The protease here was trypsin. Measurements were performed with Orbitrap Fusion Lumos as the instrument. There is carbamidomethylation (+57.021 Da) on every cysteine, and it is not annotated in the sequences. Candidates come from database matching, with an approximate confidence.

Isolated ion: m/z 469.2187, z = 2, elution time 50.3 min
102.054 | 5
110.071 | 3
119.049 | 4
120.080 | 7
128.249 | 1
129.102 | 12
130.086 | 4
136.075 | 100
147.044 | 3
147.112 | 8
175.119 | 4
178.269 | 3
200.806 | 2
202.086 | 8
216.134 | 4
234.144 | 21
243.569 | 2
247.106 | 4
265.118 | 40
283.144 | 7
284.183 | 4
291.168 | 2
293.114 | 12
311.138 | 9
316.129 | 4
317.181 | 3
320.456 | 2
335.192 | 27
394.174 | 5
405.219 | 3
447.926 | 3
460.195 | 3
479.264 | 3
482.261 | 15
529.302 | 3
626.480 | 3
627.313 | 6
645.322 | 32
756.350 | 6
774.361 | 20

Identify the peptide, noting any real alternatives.
YEYFTSK
Match confidence: 0.99
Other possibilities: none close

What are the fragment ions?
  147.112 y1
  234.144 y2
  335.192 y3
  482.261 y4
  645.322 y5
  774.361 y6
  293.114 b2
  129.102 y1-H2O
  130.086 y1-NH3
  216.134 y2-H2O
  317.181 y3-H2O
  627.313 y5-H2O
  756.350 y6-H2O
  265.118 a2
  283.144 internal YF-CO
  311.138 internal YF
  102.054 Imm-E
  120.080 Imm-F
  136.075 Imm-Y